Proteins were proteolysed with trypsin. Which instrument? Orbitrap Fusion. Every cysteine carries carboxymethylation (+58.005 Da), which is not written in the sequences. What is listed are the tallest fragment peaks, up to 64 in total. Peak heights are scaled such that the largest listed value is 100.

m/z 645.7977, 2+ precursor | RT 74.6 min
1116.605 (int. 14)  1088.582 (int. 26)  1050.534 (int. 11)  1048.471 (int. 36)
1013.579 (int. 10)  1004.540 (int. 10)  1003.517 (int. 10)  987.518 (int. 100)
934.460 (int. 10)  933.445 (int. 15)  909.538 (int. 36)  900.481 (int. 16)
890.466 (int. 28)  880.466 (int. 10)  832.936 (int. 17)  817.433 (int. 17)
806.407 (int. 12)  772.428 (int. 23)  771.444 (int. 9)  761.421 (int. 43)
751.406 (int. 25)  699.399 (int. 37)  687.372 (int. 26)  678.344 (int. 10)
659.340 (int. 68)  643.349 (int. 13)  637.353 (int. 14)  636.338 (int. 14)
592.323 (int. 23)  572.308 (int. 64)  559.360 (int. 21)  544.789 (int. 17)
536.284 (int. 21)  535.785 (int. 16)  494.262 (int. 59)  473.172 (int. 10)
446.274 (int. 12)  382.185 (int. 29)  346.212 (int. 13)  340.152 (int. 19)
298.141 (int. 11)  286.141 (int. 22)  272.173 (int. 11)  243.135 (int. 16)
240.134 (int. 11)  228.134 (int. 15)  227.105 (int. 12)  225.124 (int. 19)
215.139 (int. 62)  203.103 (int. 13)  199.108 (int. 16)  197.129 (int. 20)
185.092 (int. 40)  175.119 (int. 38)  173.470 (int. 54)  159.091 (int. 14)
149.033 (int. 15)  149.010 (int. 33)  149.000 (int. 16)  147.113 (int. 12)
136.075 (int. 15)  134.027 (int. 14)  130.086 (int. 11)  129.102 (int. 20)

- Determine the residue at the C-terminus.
  Lysine, i.e. K.

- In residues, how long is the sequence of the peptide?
  The peptide is 11 residues long.

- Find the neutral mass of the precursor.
  Applying (m/z − 1.00728) × 2 yields 1289.581 Da.

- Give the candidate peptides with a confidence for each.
  EIDCLSPEAQK
Posterior probability: 0.99

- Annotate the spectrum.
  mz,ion
147.113,y1 +K
346.212,y3 +AQ
572.308,y5 +PE
659.340,y6 +S
772.428,y7 +L
933.445,y8 +C
1048.471,y9 +D
243.135,b2 +EI
129.102,y1-H2O
130.086,y1-NH3
225.124,b2-H2O
340.152,b3-H2O
215.139,a2
298.141,int(PEA)